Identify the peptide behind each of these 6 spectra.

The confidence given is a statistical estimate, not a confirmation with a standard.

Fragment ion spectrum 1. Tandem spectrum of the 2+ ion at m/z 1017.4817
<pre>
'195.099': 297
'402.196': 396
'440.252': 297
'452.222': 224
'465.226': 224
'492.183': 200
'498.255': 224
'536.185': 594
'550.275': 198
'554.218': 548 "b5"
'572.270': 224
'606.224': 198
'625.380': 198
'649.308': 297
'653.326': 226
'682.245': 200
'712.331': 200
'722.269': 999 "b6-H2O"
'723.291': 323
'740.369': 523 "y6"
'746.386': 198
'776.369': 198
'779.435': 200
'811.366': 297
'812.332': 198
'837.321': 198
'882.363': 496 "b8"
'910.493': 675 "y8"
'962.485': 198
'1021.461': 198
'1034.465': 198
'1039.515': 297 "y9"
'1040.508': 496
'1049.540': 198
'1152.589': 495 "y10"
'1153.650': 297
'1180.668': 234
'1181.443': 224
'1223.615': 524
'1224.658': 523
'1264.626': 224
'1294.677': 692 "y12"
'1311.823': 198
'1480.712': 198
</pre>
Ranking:
1) (pyro)-QPEDTWAALEGLSFSPFR - 0.90

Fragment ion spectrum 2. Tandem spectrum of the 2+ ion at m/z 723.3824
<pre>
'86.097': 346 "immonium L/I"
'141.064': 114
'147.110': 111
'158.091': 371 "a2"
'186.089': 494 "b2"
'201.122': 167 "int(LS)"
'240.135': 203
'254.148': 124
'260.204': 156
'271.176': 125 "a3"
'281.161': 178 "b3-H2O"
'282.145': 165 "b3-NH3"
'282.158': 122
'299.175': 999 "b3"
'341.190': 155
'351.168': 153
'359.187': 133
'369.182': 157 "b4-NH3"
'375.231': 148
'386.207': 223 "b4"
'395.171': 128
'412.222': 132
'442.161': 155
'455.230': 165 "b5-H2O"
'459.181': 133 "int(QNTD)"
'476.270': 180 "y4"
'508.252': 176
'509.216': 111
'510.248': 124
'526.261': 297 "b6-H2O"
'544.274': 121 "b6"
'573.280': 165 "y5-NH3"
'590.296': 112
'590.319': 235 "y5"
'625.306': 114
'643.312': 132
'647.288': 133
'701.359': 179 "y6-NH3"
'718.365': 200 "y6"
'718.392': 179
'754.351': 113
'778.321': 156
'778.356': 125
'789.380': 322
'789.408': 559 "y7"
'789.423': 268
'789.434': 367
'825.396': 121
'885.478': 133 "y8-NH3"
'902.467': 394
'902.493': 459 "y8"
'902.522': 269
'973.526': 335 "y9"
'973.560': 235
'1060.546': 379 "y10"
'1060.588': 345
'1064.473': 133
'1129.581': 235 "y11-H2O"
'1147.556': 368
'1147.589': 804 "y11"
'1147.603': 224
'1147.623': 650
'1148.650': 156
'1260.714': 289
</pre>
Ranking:
1) NALSSALAQNTDLK - 0.99

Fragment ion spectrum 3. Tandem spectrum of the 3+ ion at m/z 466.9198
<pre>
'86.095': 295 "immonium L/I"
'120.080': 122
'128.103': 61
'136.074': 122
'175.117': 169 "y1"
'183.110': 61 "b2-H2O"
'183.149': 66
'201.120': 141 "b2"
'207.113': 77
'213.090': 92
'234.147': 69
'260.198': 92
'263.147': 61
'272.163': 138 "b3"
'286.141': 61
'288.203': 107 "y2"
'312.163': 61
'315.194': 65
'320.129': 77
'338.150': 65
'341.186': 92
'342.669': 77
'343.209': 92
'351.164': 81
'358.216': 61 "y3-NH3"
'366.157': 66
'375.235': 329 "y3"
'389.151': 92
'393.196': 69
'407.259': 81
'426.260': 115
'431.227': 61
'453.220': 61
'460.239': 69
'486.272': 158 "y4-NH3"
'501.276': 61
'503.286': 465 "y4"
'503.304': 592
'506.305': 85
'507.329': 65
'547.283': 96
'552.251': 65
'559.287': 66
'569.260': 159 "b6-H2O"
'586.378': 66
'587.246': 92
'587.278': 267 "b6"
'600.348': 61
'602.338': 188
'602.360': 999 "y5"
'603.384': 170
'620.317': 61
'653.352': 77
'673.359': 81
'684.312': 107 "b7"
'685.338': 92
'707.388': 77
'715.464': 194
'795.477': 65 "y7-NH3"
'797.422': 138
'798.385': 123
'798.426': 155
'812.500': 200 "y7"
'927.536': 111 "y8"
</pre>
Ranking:
1) LSAAEDPLVQSLR - 0.99

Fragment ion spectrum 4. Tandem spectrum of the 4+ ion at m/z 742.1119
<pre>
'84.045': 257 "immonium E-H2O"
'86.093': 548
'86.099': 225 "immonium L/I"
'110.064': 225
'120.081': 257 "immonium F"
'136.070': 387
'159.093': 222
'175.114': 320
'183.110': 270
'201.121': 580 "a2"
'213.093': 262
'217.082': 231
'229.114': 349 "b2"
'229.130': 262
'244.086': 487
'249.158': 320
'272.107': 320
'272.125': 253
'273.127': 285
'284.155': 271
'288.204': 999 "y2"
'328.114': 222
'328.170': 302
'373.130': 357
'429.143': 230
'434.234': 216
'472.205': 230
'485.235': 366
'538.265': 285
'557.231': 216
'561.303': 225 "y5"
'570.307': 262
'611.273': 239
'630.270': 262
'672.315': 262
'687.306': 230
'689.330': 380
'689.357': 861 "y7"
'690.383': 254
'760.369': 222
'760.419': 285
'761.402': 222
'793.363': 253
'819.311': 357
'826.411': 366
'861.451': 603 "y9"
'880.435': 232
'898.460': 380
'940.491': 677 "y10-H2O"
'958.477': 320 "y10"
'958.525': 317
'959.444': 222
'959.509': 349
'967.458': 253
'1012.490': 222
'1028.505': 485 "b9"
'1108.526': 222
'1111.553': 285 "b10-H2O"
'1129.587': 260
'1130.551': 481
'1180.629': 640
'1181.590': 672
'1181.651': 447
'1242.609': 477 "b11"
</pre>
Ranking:
1) DLLNRVDSDTLC(cam)TEEVFPTAGAGTDLR - 0.90

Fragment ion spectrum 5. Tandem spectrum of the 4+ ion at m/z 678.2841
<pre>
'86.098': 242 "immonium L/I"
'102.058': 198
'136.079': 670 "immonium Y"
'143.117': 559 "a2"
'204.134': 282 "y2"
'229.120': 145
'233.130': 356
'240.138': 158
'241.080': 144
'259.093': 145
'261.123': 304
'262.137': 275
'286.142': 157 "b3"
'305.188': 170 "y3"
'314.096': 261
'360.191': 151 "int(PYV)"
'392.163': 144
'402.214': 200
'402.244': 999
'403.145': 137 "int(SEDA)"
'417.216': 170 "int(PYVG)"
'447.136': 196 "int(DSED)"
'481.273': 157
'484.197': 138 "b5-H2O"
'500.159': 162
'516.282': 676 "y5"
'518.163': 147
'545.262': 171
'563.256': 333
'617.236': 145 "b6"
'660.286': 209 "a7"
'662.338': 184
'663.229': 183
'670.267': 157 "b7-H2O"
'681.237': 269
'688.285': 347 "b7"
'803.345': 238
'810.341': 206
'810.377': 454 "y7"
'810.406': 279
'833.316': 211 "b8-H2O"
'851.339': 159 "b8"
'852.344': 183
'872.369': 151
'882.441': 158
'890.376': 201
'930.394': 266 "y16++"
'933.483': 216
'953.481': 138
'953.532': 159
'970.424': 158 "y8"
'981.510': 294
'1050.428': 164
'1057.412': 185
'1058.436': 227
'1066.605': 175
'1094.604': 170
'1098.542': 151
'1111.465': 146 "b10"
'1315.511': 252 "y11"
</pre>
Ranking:
1) GIDSEDAYPYVGQEESC(cam)MYNPTGK - 0.90

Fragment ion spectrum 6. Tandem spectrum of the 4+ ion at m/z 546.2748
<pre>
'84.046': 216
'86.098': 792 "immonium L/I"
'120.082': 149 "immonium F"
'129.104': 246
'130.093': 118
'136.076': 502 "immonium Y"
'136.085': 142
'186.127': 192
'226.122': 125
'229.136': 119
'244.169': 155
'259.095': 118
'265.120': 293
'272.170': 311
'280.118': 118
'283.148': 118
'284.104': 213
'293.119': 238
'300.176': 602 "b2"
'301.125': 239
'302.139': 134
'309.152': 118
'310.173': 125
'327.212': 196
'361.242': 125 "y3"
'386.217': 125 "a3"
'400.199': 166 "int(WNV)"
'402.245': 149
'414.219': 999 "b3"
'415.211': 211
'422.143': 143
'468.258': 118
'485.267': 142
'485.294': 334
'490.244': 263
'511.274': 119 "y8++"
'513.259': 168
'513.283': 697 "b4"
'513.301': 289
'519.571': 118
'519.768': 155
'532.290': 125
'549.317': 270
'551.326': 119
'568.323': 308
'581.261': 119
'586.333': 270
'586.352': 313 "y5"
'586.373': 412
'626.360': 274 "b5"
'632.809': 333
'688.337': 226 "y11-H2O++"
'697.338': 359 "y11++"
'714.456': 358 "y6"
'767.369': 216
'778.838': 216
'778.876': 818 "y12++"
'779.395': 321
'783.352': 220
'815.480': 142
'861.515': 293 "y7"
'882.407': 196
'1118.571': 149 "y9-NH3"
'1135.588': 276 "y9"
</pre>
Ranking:
1) IWNVIYEENC(cam)FKPQTIK - 0.99

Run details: Sample origin: Homo sapiens. The enzyme used for digestion was trypsin. Note that the instrument was TripleTOF 5600.